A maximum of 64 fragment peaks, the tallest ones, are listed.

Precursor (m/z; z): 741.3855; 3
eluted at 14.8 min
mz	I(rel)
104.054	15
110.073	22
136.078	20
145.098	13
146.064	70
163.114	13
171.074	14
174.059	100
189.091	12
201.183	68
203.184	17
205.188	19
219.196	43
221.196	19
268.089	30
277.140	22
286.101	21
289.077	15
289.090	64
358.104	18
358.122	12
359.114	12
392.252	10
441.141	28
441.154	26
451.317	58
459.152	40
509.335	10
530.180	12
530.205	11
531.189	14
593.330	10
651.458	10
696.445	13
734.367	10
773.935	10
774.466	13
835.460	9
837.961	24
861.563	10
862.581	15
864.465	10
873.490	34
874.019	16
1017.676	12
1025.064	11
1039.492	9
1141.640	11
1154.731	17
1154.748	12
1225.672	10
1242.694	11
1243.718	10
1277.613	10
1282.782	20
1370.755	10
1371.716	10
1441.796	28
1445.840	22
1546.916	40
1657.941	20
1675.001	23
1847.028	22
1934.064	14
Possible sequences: {"[Acetyl]-MDSTAQTYQHRPLSIK[iTRAQ8plex]": "99%"}
Molecular formula: C89[13C]7H156N27[15N]O30S; Monoisotopic mass: 2221.1468 Da; Precursor error: -5.5 ppm; Order not fixed by the main ion series: A5-Q6, P12-I15
Interpreted peaks:
451.32: y1
861.56: y5
1017.68: y6
509.34: y6^2
1154.73: y7
1282.78: y8
1445.84: y9
1546.92: y10
873.49: y12^2
1847.03: y13
1934.06: y14
1025.06: y15^2
174.06: b1
289.09: b2
1657.94: y11-NH3
358.10: b3-H2O
459.15: b4-H2O
146.06: a1
104.05: Imm-M
110.07: Imm-H
136.08: Imm-Y

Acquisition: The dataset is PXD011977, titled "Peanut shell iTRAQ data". Sample origin: Arachis hypogaea. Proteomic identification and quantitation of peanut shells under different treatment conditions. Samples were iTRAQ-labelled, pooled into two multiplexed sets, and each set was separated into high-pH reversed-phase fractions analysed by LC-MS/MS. Experimental condition: run type: fraction series; material: shell; extract: high-pH reversed-phase peptide fraction; itraq channels: mixed treatment conditions. Cleaved with trypsin. Acquired on TripleTOF 5600.